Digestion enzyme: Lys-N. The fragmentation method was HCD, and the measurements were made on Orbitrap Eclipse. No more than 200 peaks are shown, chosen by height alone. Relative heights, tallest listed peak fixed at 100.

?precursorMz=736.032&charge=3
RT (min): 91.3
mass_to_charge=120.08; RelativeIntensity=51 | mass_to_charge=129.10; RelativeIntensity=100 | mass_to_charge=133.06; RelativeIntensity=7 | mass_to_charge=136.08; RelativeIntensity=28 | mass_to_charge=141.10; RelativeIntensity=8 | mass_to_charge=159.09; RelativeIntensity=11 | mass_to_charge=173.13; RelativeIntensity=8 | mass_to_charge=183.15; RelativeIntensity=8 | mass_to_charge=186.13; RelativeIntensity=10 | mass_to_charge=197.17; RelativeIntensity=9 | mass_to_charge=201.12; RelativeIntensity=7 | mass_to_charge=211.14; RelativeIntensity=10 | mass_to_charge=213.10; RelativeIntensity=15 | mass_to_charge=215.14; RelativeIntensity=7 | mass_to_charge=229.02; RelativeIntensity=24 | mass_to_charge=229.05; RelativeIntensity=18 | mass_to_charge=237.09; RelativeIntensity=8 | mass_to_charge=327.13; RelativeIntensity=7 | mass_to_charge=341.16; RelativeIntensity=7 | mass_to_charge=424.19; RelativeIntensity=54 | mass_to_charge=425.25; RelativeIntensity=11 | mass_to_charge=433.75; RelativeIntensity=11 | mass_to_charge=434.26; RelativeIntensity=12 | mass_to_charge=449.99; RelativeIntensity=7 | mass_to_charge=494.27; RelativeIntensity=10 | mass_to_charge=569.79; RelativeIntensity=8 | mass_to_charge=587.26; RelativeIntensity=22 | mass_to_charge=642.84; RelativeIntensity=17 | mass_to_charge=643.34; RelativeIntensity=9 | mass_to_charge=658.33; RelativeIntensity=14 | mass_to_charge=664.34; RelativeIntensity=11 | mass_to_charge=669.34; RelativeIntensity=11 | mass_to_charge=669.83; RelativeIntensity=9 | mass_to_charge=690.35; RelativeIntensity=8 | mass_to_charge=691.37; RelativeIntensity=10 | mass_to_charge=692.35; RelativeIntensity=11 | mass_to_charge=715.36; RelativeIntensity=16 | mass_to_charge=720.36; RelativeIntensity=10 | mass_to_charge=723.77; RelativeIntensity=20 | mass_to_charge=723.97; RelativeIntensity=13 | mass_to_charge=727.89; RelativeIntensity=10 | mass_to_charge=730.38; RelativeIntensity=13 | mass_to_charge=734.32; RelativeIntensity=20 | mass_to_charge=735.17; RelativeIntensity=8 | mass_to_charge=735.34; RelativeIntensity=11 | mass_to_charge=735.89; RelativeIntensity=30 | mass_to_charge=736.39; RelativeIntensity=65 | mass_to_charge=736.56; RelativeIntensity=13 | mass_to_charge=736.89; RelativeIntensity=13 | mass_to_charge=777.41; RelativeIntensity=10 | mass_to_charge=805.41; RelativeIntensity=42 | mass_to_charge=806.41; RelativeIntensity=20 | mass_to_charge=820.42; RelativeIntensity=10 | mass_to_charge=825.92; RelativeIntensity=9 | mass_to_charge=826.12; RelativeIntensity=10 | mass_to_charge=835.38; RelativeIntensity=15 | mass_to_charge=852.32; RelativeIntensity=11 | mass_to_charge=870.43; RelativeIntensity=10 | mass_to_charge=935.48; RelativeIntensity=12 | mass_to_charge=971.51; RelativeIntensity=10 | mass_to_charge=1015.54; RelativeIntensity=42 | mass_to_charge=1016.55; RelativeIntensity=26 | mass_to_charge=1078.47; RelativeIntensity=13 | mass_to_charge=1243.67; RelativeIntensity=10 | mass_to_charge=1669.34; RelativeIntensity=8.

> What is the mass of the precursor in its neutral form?
2205.074 Da, calculated as (m/z − 1.00728) × 3.

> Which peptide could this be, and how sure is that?
KLGTEEFPLIDQTFYPNH(+57.02)
Certainty: 90%
Other possibilities: none

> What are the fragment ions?
y1: 213.10
y3: 424.19
y4: 587.26
y5: 734.32
y6: 835.38
y8: 1078.47
b6: 658.33
b7: 805.41
b9: 1015.54
b11: 1243.67
y11-H2O 2+: 692.35
b3-H2O 2+: 141.10
b13-H2O 2+: 727.89
F immonium: 120.08
Y immonium: 136.08
b9 iso1: 1016.55